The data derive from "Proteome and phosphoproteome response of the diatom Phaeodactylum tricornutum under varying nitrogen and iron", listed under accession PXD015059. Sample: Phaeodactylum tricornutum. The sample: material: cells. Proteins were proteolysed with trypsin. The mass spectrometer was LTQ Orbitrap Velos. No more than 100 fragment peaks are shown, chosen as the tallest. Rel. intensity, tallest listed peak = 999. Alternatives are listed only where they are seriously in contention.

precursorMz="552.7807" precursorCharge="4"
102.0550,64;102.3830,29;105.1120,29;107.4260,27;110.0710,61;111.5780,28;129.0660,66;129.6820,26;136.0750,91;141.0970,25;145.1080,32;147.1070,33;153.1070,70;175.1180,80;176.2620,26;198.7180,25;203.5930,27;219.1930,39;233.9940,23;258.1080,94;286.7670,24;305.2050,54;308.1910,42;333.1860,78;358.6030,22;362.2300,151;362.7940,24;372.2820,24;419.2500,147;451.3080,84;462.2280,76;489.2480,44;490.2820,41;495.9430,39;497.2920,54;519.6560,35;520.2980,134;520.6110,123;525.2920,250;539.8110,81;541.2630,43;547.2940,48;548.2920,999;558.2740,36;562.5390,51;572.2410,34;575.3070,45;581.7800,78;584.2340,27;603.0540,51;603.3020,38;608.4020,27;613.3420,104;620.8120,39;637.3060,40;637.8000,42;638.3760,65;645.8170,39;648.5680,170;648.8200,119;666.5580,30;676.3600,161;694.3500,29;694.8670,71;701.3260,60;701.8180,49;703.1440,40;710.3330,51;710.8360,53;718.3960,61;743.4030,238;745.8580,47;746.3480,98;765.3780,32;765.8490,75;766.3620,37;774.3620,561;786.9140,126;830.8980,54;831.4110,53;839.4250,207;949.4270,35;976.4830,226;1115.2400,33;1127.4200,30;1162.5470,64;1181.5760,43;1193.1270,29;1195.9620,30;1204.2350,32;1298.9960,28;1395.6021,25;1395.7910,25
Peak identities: E immonium (102.0550), H immonium (110.0710), int. GA (129.0660), Y immonium (136.0750), y1 (175.1180), int. EQ (258.1080), y3 (333.1860), b1 (362.2300), b2 (419.2500), y4 (462.2280), a3 (520.2980), b3 (548.2920), y5-NH3 (558.2740), y5 (575.3070), y9 2+ (581.7800), y10-NH3 2+ (637.3060), y10 2+ (645.8170), y6 (676.3600), y11-H2O 2+ (701.3260), y11-NH3 2+ (701.8180), y11 2+ (710.3330), y11 2+ M+1 (710.8360), b5 (718.3960), y12 2+ (745.8580), y13-NH3 2+ (765.8490), y13 2+ (774.3620), y14 2+ (830.8980), y7 (839.4250), y8 (976.4830), y9 (1162.5470)
ID: [iTRAQ8plex]-GGEIGAEQWHYTIESAR (0.99)
Modified residues: an iTRAQ 8-plex tag on the N-terminus
Share of listed intensity explained: 54%
Bond coverage: 15 of 16
Organism: Phaeodactylum tricornutum
Observed mass: 2207.094 Da
Residues the ladder does not order: S15-A16